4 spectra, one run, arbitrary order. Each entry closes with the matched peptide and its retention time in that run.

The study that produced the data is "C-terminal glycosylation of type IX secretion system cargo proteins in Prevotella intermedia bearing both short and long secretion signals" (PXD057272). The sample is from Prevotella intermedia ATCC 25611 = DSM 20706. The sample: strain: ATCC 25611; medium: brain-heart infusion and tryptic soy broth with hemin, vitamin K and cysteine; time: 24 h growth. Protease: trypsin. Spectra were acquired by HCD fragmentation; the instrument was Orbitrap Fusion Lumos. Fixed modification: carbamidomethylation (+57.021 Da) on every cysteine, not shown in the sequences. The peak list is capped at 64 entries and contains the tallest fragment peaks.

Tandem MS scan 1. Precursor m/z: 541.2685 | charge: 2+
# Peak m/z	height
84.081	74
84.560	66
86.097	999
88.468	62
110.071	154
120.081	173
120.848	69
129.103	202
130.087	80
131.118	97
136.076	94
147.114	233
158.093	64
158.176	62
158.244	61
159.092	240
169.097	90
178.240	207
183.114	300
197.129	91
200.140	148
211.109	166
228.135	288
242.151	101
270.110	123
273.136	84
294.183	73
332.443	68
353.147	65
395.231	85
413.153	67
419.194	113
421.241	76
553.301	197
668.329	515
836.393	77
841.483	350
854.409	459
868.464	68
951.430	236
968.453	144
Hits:
1) LNWN[+0.9840]GTTFK | 99%
Assignments: 147.114 = y_1 +K; 294.183 = y_2 +F; 395.231 = y_3 +T; 553.301 = y_5 +GT; 668.329 = y_6 +N[+0.9840]; 854.409 = y_7 +W; 968.453 = y_8 +N; 228.135 = b_2 +LN; 129.103 = y_1-H2O; 130.087 = y_1-NH3; 836.393 = y_7-H2O; 419.194 = y_7-NH3 2+; 951.430 = y_8-NH3; 211.109 = b_2-NH3; 200.140 = a_2; 84.081 = imm(K-NH3); 86.097 = imm(L/I); 120.081 = imm(F); 159.092 = imm(W)
Recorded at 38.3 min

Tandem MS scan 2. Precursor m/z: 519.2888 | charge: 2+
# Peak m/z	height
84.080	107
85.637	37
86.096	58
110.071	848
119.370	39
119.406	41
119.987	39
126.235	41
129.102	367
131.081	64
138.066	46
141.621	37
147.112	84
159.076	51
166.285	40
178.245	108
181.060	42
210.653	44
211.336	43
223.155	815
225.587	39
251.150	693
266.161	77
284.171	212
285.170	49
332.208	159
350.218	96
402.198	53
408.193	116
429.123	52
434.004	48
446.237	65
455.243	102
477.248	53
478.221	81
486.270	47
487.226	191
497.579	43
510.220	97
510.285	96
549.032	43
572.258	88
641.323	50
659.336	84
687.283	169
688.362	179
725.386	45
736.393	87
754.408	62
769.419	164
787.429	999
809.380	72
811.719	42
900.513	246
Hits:
1) HIVTTTTHK | 99%
Assignments: 147.112 = y_1 +K; 284.171 = y_2 +H; 486.270 = y_4 +TT; 688.362 = y_6 +TT; 787.429 = y_7 +V; 900.513 = y_8 +I; 251.150 = b_2 +HI; 350.218 = b_3 +V; 754.408 = b_7; 446.237 = b_8 2+ +H; 129.102 = y_1-H2O; 266.161 = y_2-H2O; 769.419 = y_7-H2O; 332.208 = b_3-H2O; 736.393 = b_7-H2O; 223.155 = a_2; 510.285 = precursor-H2O 2+; 84.080 = imm(K-NH3); 86.096 = imm(L/I); 110.071 = imm(H)
Recorded at 17.8 min

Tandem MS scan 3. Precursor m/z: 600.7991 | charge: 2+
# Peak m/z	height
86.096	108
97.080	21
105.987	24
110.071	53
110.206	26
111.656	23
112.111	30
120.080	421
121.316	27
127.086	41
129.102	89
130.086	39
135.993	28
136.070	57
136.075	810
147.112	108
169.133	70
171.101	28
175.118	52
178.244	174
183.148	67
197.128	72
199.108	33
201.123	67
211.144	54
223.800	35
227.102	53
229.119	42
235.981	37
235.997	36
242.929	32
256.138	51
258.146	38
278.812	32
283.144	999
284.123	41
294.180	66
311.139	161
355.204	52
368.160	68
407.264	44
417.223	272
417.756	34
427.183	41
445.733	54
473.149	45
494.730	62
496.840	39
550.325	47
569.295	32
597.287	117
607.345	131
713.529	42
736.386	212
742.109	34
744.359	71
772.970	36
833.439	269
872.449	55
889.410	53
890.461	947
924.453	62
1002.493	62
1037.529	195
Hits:
1) YFGPEGE[+14.0157]LFK | 90%
Assignments: 147.112 = y_1 +K; 294.180 = y_2 +F; 407.264 = y_3 +L; 550.325 = y_4 +E[+14.0157]; 607.345 = y_5 +G; 736.386 = y_6 +E; 833.439 = y_7 +P; 417.223 = y_7 2+; 890.461 = y_8 +G; 445.733 = y_8 2+; 1037.529 = y_9 +F; 311.139 = b_2 +YF; 368.160 = b_3 +G; 129.102 = y_1-H2O; 130.086 = y_1-NH3; 872.449 = y_8-H2O; 889.410 = b_8-H2O; 283.144 = a_2; 199.108 = int PE-CO; 227.102 = int PE; 284.123 = int GPE; 427.183 = int PEGE[+14.0157]; 86.096 = imm(L/I); 120.080 = imm(F); 136.075 = imm(Y)
Recorded at 44.5 min

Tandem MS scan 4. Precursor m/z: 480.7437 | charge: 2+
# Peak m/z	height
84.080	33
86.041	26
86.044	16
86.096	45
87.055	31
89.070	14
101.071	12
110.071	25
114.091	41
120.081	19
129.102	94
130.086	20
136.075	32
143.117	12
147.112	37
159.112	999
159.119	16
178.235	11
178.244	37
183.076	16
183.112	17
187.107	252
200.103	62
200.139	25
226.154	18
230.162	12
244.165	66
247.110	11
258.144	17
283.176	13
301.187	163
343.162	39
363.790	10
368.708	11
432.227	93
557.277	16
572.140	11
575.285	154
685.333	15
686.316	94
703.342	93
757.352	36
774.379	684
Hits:
1) SVAQE[+14.0157]MGPK | 90%
Assignments: 147.112 = y_1 +K; 244.165 = y_2 +P; 301.187 = y_3 +G; 432.227 = y_4 +M; 575.285 = y_5 +E[+14.0157]; 703.342 = y_6 +Q; 774.379 = y_7 +A; 187.107 = b_2 +SV; 258.144 = b_3 +A; 129.102 = y_1-H2O; 130.086 = y_1-NH3; 226.154 = y_2-H2O; 283.176 = y_3-H2O; 557.277 = y_5-H2O; 685.333 = y_6-H2O; 686.316 = y_6-NH3; 757.352 = y_7-NH3; 159.112 = a_2; 200.103 = int AQ; 343.162 = int AQE[+14.0157]; 84.080 = imm(K-NH3); 101.071 = imm(Q)
Recorded at 25.2 min